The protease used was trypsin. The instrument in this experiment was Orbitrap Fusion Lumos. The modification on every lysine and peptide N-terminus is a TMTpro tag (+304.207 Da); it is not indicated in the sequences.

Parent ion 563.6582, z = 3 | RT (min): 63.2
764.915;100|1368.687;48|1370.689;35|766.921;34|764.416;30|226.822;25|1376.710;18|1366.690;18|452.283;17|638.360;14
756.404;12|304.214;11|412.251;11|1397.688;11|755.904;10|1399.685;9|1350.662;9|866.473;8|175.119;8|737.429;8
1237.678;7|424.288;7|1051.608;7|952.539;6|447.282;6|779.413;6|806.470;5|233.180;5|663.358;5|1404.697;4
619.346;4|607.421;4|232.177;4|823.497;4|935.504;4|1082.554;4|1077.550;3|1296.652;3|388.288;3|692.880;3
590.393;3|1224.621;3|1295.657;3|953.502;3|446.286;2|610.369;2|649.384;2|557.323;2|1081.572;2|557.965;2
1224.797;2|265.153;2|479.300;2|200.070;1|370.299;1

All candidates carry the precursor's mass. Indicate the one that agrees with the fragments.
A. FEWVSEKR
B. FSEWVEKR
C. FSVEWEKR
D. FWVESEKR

Option D.

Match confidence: 99%
Fragment assignments: {"y1": 175.12, "y2^2": 304.21, "y4^2": 412.25, "a1": 424.29, "b1": 452.28, "y2-NH3": 590.39, "y2": 607.42, "a2": 610.37, "y7^2": 619.35, "b2": 638.36, "int(SEK)": 649.38, "b3": 737.43, "y4-NH3": 806.47, "y4": 823.50, "b4": 866.47, "y5": 952.54, "b5": 953.50, "y6": 1051.61, "b6": 1082.55, "y7": 1237.68}